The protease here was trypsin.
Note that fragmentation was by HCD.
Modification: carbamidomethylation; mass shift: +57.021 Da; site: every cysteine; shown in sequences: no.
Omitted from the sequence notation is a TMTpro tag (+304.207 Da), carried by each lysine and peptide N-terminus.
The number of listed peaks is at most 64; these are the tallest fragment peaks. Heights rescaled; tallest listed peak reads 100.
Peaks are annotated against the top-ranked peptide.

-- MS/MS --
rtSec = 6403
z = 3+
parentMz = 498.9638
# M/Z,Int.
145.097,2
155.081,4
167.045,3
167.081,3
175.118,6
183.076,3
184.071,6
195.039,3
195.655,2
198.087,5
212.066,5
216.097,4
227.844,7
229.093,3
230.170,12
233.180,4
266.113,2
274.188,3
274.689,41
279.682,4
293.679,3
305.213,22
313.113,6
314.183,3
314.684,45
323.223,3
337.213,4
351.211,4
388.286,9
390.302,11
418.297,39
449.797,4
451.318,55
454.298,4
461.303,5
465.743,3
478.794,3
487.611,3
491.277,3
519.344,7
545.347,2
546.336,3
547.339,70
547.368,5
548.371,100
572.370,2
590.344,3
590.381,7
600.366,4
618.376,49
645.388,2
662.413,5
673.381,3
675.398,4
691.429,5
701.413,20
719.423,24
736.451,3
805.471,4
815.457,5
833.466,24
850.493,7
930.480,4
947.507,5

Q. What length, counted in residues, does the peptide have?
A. The peptide has 8 residues.

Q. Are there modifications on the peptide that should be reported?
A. None to report.

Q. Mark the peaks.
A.
  451.318 y1
  548.371 y2
  274.689 y2^2
  662.413 y3
  418.297 b1
  547.339 b2
  618.376 b3
  719.423 b4
  833.466 b5
  947.507 b6
  645.388 y3-NH3
  600.366 b3-H2O
  701.413 b4-H2O
  815.457 b5-H2O
  930.480 b6-NH3
  390.302 a1
  519.344 a2
  590.381 a3
  691.429 a4
  805.471 a5
  198.087 int TN-H2O
  216.097 int TN
  229.093 int NN
  305.213 intact tag

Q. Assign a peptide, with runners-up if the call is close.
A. LEATNNPK
Certainty: almost certain